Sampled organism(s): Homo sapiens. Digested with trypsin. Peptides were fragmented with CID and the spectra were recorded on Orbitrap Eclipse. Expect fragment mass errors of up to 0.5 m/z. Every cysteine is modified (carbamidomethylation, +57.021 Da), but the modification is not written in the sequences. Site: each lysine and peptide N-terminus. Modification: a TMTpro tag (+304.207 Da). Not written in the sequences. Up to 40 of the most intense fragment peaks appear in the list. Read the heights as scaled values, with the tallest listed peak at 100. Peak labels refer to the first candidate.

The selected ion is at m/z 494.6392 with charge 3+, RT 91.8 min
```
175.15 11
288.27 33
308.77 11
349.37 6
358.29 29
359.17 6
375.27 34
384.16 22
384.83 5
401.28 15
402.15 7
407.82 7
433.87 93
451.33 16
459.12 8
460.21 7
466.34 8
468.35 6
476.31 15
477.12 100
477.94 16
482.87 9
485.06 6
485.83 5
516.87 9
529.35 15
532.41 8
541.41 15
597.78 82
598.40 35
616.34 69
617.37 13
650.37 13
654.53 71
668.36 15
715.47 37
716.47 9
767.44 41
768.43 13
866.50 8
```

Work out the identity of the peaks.
175.15 y1 +R | 288.27 y2 +I | 401.28 y3 +L | 529.35 y4 +Q | 616.34 y5 +S | 308.77 y5++ | 715.47 y6 +V | 358.29 y6++ | 407.82 y7++ +V | 451.33 y8++ +S | 668.36 b3 +LYS | 767.44 b4 +V | 866.50 b5 +V | 433.87 b5++ | 477.12 b6++ +S | 541.41 b7++ +Q | 597.78 b8++ +L | 654.53 b9++ +I | 349.37 y6-H2O++ | 650.37 b3-H2O | 468.35 b6-H2O++ | 532.41 b7-H2O++ | 384.16 y3-NH3 or b4++ | 617.37 y5 isotope | 716.47 y6 isotope | 768.43 b4 isotope

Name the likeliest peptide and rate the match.
1. LYSVVSQLIR | 99%

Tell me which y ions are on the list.
y1, y2, y3, y4, y5, y6, y7 and y8.